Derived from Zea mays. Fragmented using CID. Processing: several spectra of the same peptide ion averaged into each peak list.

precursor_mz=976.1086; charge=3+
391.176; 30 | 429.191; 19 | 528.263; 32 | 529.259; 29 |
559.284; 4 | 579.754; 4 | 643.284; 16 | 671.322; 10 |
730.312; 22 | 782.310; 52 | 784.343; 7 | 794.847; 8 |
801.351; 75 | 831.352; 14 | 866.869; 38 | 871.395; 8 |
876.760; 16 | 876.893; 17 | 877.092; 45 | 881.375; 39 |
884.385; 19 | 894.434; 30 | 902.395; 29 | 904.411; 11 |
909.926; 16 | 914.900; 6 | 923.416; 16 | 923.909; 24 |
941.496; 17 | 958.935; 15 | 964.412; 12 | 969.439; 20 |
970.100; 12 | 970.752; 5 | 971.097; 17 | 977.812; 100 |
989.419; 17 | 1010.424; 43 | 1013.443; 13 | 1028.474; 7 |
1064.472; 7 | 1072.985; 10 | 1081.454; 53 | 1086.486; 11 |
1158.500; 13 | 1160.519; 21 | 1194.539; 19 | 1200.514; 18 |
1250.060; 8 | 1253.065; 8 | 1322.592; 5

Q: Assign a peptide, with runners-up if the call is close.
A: IEDAVDSATSWLDSNQLAEVDEFEDK (prob. 0.99)

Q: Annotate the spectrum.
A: {"y3": 391.18, "b4": 429.19, "b5": 528.26, "b6": 643.28, "b7": 730.31, "y6": 782.31, "b8": 801.35, "y7": 881.38, "b9-18": 884.39, "b9": 902.40, "y16^2": 969.44, "p-18^3": 970.10, "b10": 989.42, "y8": 1010.42, "y9": 1081.45, "y10": 1194.54, "y11": 1322.59}

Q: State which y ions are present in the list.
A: y3, y6, y7, y8, y9, y10, y11 and y16.